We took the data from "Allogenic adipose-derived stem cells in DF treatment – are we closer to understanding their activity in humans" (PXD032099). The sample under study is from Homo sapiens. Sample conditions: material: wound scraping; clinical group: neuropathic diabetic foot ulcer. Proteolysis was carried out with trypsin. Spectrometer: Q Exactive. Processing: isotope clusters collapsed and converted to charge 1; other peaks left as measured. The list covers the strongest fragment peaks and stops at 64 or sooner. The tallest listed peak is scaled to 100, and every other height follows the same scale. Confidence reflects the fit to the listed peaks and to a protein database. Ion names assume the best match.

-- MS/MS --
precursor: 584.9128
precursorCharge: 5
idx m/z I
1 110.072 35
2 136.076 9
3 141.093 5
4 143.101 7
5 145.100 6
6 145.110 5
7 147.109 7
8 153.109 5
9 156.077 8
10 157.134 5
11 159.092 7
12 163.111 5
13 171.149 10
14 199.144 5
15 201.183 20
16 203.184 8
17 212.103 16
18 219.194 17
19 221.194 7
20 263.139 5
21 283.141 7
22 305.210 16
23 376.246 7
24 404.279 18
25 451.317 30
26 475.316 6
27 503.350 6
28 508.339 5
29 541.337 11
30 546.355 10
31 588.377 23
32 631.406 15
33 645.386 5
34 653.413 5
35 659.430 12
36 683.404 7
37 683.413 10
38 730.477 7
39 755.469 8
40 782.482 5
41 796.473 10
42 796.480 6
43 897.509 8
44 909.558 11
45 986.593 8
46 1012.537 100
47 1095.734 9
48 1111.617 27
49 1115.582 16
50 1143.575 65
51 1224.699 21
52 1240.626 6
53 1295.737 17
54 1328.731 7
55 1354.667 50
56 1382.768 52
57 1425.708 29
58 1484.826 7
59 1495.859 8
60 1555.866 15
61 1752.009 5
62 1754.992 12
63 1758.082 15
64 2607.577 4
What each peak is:
y1 451.317
y2 588.377
y4 796.473
y5 909.558
y7 1111.617
y8 1224.699
y9 1295.737
y10 1382.768
y11 1495.859
b1 376.246
b2 475.316
b3 546.355
b4 683.413
b5 782.482
b6 897.509
b7 1012.537
b8 1143.575
b9 1240.626
b10 1354.667
b11 1425.708
a8 1115.582
internal-PN 212.103
internal-PNA 283.141
imm. H 110.072
whole tag 305.210
Call: (+304.21)-AVAHVDDMPNALSALSDLHAHK(+304.21) [0.99]
PTMs: an iTRAQ 8-plex tag on the N-terminus and an iTRAQ 8-plex tag on K22
Chemical formula: C113[13C]14H206N36[15N]2O38S
Calculated monoisotopic mass: 2919.5486 Da
Intensity explained: 64%
Neutral mass: 2919.528 Da